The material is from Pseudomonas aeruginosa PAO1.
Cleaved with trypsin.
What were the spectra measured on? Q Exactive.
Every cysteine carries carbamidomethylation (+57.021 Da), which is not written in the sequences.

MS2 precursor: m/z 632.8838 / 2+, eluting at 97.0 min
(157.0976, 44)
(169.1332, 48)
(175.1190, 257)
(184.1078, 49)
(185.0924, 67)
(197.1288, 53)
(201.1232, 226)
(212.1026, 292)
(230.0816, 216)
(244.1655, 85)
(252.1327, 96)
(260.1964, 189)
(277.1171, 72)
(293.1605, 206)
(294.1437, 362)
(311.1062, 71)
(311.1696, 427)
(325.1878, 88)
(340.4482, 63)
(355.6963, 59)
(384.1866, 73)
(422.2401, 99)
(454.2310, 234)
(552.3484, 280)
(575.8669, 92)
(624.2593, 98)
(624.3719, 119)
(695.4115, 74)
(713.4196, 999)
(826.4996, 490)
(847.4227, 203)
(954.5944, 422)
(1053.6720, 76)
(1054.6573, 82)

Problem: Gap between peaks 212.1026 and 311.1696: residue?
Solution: For a gap of 99.0670, the match is valine (V), with residue mass 99.0684.

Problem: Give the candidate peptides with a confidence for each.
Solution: NPVKLPAGVEIK
Reliability: 99%
Could also be: nothing close

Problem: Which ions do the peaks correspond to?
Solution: 157.0976 is int. GV, 169.1332 is int. PV-CO, 184.1078 is a2, 197.1288 is int. PV, 212.1026 is b2, 260.1964 is y2, 293.1605 is b3-H2O, 294.1437 is b3-NH3, 311.1696 is b3, 325.1878 is int. PAGV, 422.2401 is b4-NH3, 454.2310 is int. PAGVE, 552.3484 is b5, 575.8669 is y11²⁺, 624.3719 is parent-NH3²⁺, 695.4115 is y7-H2O, 713.4196 is y7, 826.4996 is y8, 954.5944 is y9, 1053.6720 is y10

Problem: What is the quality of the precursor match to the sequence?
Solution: Expected m/z 632.8848; deviation -1.6 ppm.

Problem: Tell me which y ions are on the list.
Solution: y2, y7, y8, y9, y10 and y11.